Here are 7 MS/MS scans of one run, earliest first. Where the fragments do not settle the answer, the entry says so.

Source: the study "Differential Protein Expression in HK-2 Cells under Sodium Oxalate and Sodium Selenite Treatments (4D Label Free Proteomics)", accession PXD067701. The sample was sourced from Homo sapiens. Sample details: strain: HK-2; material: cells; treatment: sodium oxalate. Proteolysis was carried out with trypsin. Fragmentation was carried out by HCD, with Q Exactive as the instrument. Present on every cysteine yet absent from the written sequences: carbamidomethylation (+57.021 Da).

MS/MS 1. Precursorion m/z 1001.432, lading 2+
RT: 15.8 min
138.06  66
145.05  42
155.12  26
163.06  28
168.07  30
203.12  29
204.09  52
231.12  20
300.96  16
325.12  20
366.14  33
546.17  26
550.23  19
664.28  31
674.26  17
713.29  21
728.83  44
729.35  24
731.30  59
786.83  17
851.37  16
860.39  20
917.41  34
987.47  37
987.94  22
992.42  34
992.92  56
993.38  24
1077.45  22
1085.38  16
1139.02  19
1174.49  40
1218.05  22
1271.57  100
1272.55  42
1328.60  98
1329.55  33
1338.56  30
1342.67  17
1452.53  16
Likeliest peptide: GEDEDKGPPCGPVNCNEK
P(correct): 99%
Also possible: nothing close
Mods: only the fixed ones | Molecular formula: C79H124N24O33S2 | Matched intensity: 40% | From protein: Proteasome activator complex subunit 1 (PSME1, Q06323) | Protein's organism: Homo sapiens
Peaks accounted for:
546.17,b5
550.23,y4
664.28,y5
674.26,b6
728.83,y13++
731.30,b7
860.39,y7
917.41,y8
992.42,prec-H2O++
992.92,prec-NH3++
1077.45,y9
1174.49,y10
1271.57,y11
1338.56,b13

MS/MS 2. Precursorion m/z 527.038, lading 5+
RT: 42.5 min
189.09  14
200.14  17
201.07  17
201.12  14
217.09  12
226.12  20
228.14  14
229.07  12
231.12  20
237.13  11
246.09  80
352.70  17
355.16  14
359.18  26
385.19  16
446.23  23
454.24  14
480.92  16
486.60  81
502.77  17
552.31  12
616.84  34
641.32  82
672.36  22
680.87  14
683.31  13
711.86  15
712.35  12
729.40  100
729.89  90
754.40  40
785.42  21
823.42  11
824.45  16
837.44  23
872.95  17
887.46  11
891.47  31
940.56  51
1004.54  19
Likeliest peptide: EFFCPEHSECICHICLVEHK
P(correct): 60%
Also possible: nothing close
Peaks accounted for:
683.31,y16+++

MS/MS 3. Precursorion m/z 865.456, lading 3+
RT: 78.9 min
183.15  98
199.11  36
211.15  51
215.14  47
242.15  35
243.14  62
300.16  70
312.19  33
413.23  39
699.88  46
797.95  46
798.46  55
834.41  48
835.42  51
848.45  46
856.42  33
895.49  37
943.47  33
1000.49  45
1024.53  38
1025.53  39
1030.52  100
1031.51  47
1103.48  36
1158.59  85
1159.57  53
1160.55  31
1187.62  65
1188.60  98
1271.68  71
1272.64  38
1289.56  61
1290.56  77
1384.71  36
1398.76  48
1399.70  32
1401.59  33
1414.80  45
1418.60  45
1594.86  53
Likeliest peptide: LEGIENDTQPILLQSCTGLVTHR
P(correct): 90%
Also possible: nothing close
Mods: only the fixed ones | Molecular formula: C110H184N32O38S | Matched intensity: 34% | From protein: Supervillin (SVIL, O95425) | Protein's organism: Homo sapiens
Peaks accounted for:
215.14,a2
243.14,b2
300.16,b3
413.23,b4
797.95,y14++
798.46,y14++ M+1
943.47,y8
1030.52,y9
1158.59,y10
1271.68,y11
1384.71,y12
1594.86,y14

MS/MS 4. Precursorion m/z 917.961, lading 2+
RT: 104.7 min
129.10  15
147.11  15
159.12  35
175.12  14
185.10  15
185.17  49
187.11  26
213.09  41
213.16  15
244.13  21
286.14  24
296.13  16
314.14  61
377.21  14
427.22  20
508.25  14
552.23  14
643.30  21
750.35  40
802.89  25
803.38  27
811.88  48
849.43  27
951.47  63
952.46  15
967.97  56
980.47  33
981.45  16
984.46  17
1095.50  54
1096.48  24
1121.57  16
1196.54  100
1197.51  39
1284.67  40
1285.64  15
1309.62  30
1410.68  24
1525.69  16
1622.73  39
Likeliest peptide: VIPDTLTDMVNQMTEK
P(correct): 99%
Also possible: nothing close
Mods: none | Molecular formula: C77H131N19O28S2 | Matched intensity: 59% | From protein: Ceramide glucosyltransferase (UGCG, Q16739) | Protein's organism: Homo sapiens
Peaks accounted for:
129.10,y1-H2O
147.11,y1
185.17,a2
213.16,b2
296.13,int(PDT-H2O)
314.14,int(PDT)
377.21,y3
427.22,int(IPDT)
508.25,y4
643.30,int(PDTLTD)
750.35,y6
802.89,y14-H2O++
803.38,y14-NH3++
811.88,y14++
849.43,y7
980.47,y8
1095.50,y9
1196.54,y10
1309.62,y11
1410.68,y12
1525.69,y13
1622.73,y14

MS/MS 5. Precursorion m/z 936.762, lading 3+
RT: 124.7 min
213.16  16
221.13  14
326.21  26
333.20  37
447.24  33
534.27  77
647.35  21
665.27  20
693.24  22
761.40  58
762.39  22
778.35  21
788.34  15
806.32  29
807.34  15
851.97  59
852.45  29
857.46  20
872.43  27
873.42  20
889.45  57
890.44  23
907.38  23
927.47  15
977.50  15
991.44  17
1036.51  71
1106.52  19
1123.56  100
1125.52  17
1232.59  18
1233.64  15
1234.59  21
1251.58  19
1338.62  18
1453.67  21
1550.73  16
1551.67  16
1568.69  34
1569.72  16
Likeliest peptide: GSDCCLLTFSVDDSQSFQNLSNWK
P(correct): 99%
Also possible: nothing close
Mods: only the fixed ones | Molecular formula: C119H178N32O43S2 | Matched intensity: 60% | From protein: Ras-related protein Rab-9A (RAB9A, P51151) | Protein's organism: Homo sapiens
Peaks accounted for:
333.20,y2
447.24,y3
534.27,y4
647.35,y5
693.24,b6
761.40,y6
806.32,b7
872.43,y7-NH3
889.45,y7
907.38,b8
1036.51,y8
1106.52,y9-NH3
1123.56,y9
1234.59,y10-NH3
1338.62,y11
1453.67,y12
1551.67,y13-NH3
1568.69,y13

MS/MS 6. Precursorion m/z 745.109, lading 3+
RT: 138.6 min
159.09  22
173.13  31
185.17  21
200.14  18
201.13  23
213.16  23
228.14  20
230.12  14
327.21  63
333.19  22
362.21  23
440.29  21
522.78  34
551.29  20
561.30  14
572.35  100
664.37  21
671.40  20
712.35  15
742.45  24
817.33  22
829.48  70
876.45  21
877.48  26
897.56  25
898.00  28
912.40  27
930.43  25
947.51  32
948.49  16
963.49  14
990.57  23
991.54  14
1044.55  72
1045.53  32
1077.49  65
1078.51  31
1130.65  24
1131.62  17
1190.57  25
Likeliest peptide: VLNLPPENLITSISAVPISQK
P(correct): 99%
Also possible: nothing close
Mods: none | Molecular formula: C101H173N25O31 | Matched intensity: 39% | From protein: Probable arginine--tRNA ligase, mitochondrial (RARS2, Q5T160) | Protein's organism: Homo sapiens
Peaks accounted for:
185.17,a2
213.16,b2
327.21,b3
362.21,y3
440.29,b4
551.29,int(PPENL)
572.35,y5
671.40,y6
742.45,y7
829.48,y8
877.48,b8
990.57,b9
1130.65,y11
Probable co-eluting peptide: DGFWSHSIFLPADTVVEWK [z=3] - y2 333.19, y4 561.30, y7 876.45, y9 1044.55, b9 1077.49, b10 1190.57

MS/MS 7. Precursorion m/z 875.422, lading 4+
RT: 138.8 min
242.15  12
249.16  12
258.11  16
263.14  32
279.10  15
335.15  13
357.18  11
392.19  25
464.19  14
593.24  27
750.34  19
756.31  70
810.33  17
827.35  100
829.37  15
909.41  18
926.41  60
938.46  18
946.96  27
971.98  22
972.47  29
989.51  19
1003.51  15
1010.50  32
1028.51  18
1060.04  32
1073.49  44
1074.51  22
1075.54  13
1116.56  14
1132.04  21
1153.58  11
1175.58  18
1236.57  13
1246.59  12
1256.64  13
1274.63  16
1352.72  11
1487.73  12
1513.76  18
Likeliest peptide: LYSEEQPQEAVPHLEAALQEYFVAYEECR
P(correct): 90%
Also possible: nothing close
Mods: only the fixed ones | Molecular formula: C156H228N38O52S | Matched intensity: 50% | From protein: Prolyl 3-hydroxylase 1 (P3H1, Q32P28) | Protein's organism: Homo sapiens
Peaks accounted for:
242.15,int(LQ)
249.16,a2
258.11,int(EQ)
335.15,y2
593.24,y4
750.34,b6
756.31,y5
827.35,y6
926.41,y7
938.46,b17-NH3++
946.96,b17++
1003.51,b18++
1073.49,y8
1132.04,b20++
1153.58,y19-H2O++